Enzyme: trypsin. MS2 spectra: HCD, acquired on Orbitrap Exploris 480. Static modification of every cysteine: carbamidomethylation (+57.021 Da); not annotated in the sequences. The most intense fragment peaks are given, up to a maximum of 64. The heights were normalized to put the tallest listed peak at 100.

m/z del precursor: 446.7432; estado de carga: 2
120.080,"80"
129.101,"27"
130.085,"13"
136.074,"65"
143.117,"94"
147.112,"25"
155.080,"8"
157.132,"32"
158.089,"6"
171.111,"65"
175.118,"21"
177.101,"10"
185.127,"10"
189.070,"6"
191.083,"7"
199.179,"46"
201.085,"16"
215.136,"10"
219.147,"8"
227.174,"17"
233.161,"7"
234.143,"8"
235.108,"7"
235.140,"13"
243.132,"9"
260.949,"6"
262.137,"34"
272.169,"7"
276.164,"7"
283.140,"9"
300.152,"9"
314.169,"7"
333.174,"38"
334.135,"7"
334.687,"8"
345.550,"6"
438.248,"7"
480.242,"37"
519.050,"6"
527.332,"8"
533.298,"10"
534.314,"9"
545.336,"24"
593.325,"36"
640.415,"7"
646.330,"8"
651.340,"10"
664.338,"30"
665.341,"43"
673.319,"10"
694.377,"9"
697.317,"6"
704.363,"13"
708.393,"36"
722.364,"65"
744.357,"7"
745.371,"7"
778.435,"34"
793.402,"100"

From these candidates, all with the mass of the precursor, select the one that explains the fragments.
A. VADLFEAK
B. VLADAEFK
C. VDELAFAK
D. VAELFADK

D, sequence VAELFADK. Matched ions (b and y): 4 for A, 2 for B, 2 for C and 9 for D.

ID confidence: high, 99%
Explained peaks:
mz,ion
793.40,y7
143.12,a2
120.08,immonium F
722.36,y6
171.11,b2
333.17,y3
480.24,y4
593.33,y5
262.14,y2
129.10,y1-H2O
147.11,y1
201.09,int AE
130.09,y1-NH3
215.14,int EL-CO
300.15,b3
243.13,int EL
314.17,int AEL
334.14,int FAD